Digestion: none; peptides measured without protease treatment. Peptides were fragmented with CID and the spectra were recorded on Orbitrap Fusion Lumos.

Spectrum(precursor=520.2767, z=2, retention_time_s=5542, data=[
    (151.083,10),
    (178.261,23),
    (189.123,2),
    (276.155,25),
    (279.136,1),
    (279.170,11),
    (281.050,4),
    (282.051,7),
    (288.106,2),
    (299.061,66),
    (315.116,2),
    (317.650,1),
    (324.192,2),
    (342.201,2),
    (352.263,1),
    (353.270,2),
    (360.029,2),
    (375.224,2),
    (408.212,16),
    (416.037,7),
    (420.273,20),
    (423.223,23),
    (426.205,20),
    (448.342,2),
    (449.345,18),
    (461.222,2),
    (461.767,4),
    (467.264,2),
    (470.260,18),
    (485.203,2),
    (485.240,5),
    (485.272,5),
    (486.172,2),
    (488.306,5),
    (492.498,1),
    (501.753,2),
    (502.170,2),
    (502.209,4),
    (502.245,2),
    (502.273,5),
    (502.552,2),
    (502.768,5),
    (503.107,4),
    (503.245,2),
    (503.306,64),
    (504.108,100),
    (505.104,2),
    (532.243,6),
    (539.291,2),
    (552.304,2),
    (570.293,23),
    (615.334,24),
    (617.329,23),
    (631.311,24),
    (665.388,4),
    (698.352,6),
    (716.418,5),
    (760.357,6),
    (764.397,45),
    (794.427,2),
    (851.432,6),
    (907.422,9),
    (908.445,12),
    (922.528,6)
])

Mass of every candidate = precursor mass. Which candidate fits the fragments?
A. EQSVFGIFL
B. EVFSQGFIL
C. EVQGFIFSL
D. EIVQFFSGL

D fits best. Compare the matched b and y ions: 2 for A, 1 for B, 1 for C and 11 for D.

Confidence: 0.98
What each peak is:
189.12  y2
276.16  y3
324.19  b3-H2O
342.20  b3
423.22  y4
470.26  b4
570.29  y5
617.33  b5
698.35  y6
764.40  b6
851.43  b7
908.45  b8